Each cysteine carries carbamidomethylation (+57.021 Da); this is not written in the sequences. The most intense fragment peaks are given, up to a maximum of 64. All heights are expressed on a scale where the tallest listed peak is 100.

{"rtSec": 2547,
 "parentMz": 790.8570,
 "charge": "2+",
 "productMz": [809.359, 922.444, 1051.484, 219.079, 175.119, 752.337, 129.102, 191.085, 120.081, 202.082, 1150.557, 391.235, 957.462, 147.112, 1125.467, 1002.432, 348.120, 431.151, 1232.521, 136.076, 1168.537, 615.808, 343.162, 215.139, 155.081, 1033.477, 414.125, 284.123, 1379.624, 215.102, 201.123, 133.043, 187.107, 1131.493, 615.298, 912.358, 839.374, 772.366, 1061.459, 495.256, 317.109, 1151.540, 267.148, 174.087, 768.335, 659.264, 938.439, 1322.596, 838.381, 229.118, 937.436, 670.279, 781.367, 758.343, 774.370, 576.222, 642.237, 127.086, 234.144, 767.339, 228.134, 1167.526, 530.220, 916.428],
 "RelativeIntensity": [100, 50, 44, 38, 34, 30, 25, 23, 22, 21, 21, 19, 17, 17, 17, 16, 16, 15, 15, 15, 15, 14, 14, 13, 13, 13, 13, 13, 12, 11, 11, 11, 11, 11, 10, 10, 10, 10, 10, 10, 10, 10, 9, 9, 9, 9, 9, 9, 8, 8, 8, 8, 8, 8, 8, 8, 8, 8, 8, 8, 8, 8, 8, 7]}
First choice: NSGGDVEIGPCGGFSK
ID confidence: high, 99%
Modified residues: only the fixed ones
Calculated mass: 1579.6937 Da
Mass error: +3.7 ppm
Intensity explained: 55%
Precursor neutral mass: 1579.699 Da
Marked peaks: F immonium at 120.081, internal GP-CO at 127.086, y1-H2O at 129.102, C(cam) immonium at 133.043, y1 at 147.112, internal GP at 155.081, a2 at 174.087, internal DV-CO at 187.107, internal VE-CO at 201.123, b2 at 202.082, internal DV at 215.102, internal VE at 229.118, y2 at 234.144, internal SGGD at 317.109, b5-NH3 at 414.125, b5 at 431.151, y5 at 495.256, b6 at 530.220, b7-NH3 at 642.237, b7 at 659.264, y7 at 752.337, y8 at 809.359, y9 at 922.444, y10-H2O at 1033.477, y10 at 1051.484, b12-H2O at 1125.467, y11 at 1150.557, y13 at 1322.596, y14 at 1379.624
Probably co-isolated: M(+15.99)AETEYANM(+15.99)DPFK (2+, m/z 789.83): b2 at 219.079, b3 at 348.120, y3 at 391.235, y6 at 767.339, y7 at 838.381

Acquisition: The protein sample was treated with trypsin for digestion. Fragmentation by HCD.